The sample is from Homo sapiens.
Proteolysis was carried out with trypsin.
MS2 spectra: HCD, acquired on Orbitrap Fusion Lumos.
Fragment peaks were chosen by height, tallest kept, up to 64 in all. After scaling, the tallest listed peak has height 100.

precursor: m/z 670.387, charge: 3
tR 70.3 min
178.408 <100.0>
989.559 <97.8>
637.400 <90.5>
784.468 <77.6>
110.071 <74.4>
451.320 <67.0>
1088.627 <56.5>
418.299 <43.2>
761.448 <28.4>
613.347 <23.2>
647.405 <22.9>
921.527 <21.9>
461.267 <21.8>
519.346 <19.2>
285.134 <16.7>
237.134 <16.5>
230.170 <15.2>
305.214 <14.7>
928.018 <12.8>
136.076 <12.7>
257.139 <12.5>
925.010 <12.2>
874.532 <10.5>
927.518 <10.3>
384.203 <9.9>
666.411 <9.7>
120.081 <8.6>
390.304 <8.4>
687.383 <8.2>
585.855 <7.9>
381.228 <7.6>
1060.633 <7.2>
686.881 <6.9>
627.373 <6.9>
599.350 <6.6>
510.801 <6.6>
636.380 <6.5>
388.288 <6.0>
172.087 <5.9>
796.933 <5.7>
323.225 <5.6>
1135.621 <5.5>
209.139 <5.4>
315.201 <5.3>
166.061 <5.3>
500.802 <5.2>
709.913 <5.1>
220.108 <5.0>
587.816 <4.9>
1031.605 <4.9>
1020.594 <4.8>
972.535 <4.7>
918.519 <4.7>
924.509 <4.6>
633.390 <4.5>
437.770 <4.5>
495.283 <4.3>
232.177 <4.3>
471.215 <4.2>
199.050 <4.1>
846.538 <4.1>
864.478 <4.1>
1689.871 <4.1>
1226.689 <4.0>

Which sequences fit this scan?
(+304.21)-ITQNLDVHFWK(+304.21)
Probability: 99%

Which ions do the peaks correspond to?
y1 at 451.320, y2 at 637.400, y3 at 784.468, y4 at 921.527, y4 2+ at 461.267, y5 at 1020.594, y5 2+ at 510.801, y6 at 1135.621, b1 at 418.299, b2 at 519.346, b3 at 647.405, b4 at 761.448, b5 at 874.532, b6 at 989.559, b7 at 1088.627, b8 2+ at 613.347, b9 2+ at 686.881, b6-NH3 at 972.535, a1 at 390.304, a5 at 846.538, a7 at 1060.633, int(VH-CO) at 209.139, int(VH) at 237.134, int(HF-CO) at 257.139, int(HF) at 285.134, int(VHF) at 384.203, int(HFW) at 471.215, immonium H at 110.071, immonium F at 120.081, tag ion at 305.214, b9 2+ isotope at 687.383

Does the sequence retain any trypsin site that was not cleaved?
Zero.

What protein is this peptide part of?
Hormone-sensitive lipase (LIPE, Q05469), residues 530 to 540.